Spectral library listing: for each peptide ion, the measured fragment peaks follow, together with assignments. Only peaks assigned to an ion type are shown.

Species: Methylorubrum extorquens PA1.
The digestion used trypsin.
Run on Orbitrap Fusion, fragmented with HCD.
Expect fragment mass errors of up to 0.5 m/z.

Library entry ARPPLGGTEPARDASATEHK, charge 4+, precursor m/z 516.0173
mz:211.2 int:146 (b(2)-NH3) | mz:228.2 int:106 (b(2)) | mz:284.2 int:113 (y(2)) | mz:325.2 int:286 (b(3) or b(7)++) | mz:511.6 int:196 (p-H2O++++) | mz:535.4 int:177 (b(5)) | mz:591.9 int:999 (y(11)++) | mz:656.4 int:143 (y(12)++) |
mz:672.4 int:120 (y(6)) | mz:707.1 int:159 (y(13)++) | mz:763.9 int:241 (y(15)++)
How sure: 99%

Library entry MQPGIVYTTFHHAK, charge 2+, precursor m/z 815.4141
mz:129.2 int:194 (y(1)-H2O) | mz:243.1 int:165 (b(2)-NH3) | mz:260.1 int:246 (b(2)) | mz:339.1 int:238 (b(3)-H2O) | mz:355.1 int:588 (y(3)) | mz:414.1 int:135 (b(4)) | mz:685.9 int:999 (y(12)++) | mz:740.4 int:132 (y(6)) |
mz:841.6 int:263 (y(7)) | mz:1004.5 int:517 (y(8)) | mz:1005.7 int:219 (y(8) 13C) | mz:1103.7 int:551 (y(9)) | mz:1104.5 int:179 (y(9) 13C) | mz:1370.8 int:143 (y(12))
How sure: 99%

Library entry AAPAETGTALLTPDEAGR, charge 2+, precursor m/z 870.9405
mz:303.3 int:143 (y(3)) | mz:432.1 int:141 (y(4)) | mz:440.3 int:136 (b(5)) | mz:644.4 int:999 (y(6)) | mz:681.4 int:186 (b(8)-H2O) | mz:745.4 int:702 (y(7)) | mz:746.5 int:220 (y(7) 13C) | mz:791.0 int:667 (y(16)-H2O++) |
mz:800.1 int:484 (y(16)++) | mz:835.5 int:136 (y(17)++) | mz:858.4 int:786 (y(8)) | mz:859.3 int:194 (y(8) 13C) | mz:883.5 int:147 (b(10)) | mz:971.6 int:543 (y(9)) | mz:972.6 int:152 (y(9) 13C) | mz:1042.5 int:312 (y(10)) |
mz:1043.6 int:196 (y(10) 13C) | mz:1143.6 int:363 (y(11)) | mz:1200.7 int:504 (y(12)) | mz:1201.8 int:190 (y(12) 13C)
How sure: 99%

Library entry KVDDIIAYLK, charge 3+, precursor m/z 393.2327
mz:129.2 int:574 (y(1)-H2O) | mz:136.1 int:464 (Y immonium) | mz:147.0 int:614 (y(1)) | mz:200.2 int:108 (a(2)) | mz:242.2 int:157 (y(2)-H2O) | mz:260.1 int:695 (y(2)) | mz:325.1 int:119 (b(3)-H2O) | mz:343.1 int:440 (b(3) or b(6)++) |
mz:423.3 int:349 (y(3)) | mz:440.2 int:217 (b(4)-H2O) | mz:458.2 int:734 (b(4)) | mz:459.1 int:282 (b(4) 13C) | mz:494.3 int:999 (y(4)) | mz:495.3 int:333 (y(4) 13C) | mz:525.3 int:106 (y(9)++) | mz:571.3 int:526 (b(5)) |
mz:572.3 int:229 (b(5) 13C) | mz:607.5 int:225 (y(5)) | mz:608.4 int:101 (y(5) 13C)
How sure: 99%

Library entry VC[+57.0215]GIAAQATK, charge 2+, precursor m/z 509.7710
mz:129.1 int:93 (y(1)-H2O) | mz:147.2 int:78 (y(1)) | mz:232.1 int:262 (a(2)) | mz:243.1 int:288 (b(2)-NH3) | mz:248.2 int:77 (y(2)) | mz:260.1 int:457 (b(2)) | mz:301.2 int:84 (y(3)-H2O) | mz:317.1 int:315 (b(3)) |
mz:319.1 int:628 (y(3)) | mz:402.3 int:104 (a(4)) | mz:447.2 int:142 (y(4)) | mz:451.4 int:193 (y(9)-H2O++) | mz:460.2 int:496 (y(9)++) | mz:518.3 int:259 (y(5)) | mz:589.3 int:768 (y(6)) | mz:702.6 int:107 (y(7)) |
mz:759.5 int:999 (y(8)) | mz:760.5 int:271 (y(8) 13C) | mz:919.5 int:218 (y(9))
How sure: 99%